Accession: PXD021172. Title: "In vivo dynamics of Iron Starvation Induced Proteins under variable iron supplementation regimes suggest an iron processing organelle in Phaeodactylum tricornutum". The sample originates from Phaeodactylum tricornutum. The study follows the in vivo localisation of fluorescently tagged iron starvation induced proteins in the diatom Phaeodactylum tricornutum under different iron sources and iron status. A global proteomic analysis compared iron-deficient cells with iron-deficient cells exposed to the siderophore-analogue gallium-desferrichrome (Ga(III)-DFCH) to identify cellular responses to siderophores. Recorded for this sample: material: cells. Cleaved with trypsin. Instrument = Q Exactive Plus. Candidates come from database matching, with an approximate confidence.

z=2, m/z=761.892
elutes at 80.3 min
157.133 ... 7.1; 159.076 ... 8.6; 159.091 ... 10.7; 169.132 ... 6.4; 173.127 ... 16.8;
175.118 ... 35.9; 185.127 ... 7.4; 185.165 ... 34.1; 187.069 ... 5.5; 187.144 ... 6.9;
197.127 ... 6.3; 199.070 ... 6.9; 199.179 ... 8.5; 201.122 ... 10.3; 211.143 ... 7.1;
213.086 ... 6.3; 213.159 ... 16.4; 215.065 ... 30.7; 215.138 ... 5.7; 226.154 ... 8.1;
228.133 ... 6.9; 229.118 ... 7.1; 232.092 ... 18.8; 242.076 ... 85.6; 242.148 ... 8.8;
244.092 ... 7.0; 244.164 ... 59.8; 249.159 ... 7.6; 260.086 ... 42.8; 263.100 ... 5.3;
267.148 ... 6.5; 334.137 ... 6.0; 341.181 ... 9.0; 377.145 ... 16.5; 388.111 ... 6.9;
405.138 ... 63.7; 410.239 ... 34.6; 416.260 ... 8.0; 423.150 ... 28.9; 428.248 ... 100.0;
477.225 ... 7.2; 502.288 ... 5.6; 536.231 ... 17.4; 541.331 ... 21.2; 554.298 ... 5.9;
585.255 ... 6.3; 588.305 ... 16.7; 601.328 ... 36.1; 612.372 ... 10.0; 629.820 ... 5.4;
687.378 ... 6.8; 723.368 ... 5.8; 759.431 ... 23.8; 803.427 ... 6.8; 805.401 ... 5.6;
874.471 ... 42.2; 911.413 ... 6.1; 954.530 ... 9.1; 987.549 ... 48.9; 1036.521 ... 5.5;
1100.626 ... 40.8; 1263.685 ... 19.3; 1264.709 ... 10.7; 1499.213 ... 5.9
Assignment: (+57.02)-DSYLLDFALPSPK
Estimated confidence: 60%
Competing matches: D(+57.02)SYLLDFALPSPK (prob. 15%); other (prob. 25%)
The doubt is over which residue is modified.
Identified fragments, taking the likeliest candidate:
| m/z | ion |
|---|---|
| 428.248 | y4 |
| 242.076 | b2-H2O |
| 405.138 | b3-H2O |
| 244.164 | y2 |
| 987.549 | y9 |
| 260.086 | b2 |
| 874.471 | y8 |
| 1100.626 | y10 |
| 410.239 | y4-H2O |
| 423.150 | b3 |
| 759.431 | y7 |
| 541.331 | y5 |
| 1263.685 | y11 |
| 232.092 | a2 |
| 536.231 | b4 |
| 201.122 | internal LD-CO |
| 612.372 | y6 |
| 226.154 | y2-H2O |
| 185.127 | internal AL |
| 211.143 | internal LP |
| 229.118 | internal LD |
| 157.133 | internal AL-CO |
| 911.413 | b7 |
| 334.137 | internal DFA |
| 263.100 | internal DF |